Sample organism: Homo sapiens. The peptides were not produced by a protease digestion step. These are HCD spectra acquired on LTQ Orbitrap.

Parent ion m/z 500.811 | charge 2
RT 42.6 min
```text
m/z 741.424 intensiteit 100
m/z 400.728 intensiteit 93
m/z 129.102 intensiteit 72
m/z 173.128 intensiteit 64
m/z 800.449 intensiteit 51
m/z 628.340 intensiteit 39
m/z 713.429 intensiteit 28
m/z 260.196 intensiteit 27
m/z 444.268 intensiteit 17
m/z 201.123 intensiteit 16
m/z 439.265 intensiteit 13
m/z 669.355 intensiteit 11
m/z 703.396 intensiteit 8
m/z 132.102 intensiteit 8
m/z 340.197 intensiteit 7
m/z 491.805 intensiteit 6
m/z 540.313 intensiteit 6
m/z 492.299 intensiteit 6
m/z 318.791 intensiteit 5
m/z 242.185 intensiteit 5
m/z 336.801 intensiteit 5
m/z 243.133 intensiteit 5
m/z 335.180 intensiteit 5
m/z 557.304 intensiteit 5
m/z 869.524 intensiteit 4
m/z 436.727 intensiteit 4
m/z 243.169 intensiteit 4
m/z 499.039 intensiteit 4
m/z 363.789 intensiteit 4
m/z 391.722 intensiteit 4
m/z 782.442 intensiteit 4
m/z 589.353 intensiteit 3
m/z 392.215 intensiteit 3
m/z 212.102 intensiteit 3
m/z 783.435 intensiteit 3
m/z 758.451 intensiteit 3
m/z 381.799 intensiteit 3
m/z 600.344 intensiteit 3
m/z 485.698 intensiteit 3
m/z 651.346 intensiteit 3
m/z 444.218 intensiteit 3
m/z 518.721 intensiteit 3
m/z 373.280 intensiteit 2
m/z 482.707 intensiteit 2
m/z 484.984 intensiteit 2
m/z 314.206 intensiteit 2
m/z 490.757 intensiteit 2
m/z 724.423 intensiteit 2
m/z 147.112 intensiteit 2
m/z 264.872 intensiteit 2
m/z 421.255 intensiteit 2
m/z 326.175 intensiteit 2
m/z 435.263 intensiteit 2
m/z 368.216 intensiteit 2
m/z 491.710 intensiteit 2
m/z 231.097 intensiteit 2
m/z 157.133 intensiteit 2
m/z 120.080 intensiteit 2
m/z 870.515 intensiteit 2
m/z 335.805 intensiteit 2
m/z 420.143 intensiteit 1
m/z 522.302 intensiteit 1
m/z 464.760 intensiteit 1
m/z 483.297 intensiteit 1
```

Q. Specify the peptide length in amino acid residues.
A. It contains 9 residues.

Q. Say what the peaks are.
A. y(1)+ +L (132.102); y(2)+ +K (260.196); y(3)+ +I (373.280); b(4)+ (444.218); b(5)+ +L (557.304); b(6)+ +A (628.340); b(7)+ +I (741.424); b(8)+ +K (869.524); b(8)++ (435.263); y(2)-H2O+ (242.185); y(2)-NH3+ (243.169); a(6)+ (600.344); a(7)+ (713.429); precursor-H2O++ (491.805); precursor-NH3++ (492.299)

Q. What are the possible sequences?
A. GRTELAIKL
Probability: 98%
Apparently also in the isolation window: SLPNKVTEL (2+, m/z 500.79): b(2)+ (201.123); b(5)+ (540.313); y(5)+ (589.353); y(6)+ (703.396); y(7)+ (800.449)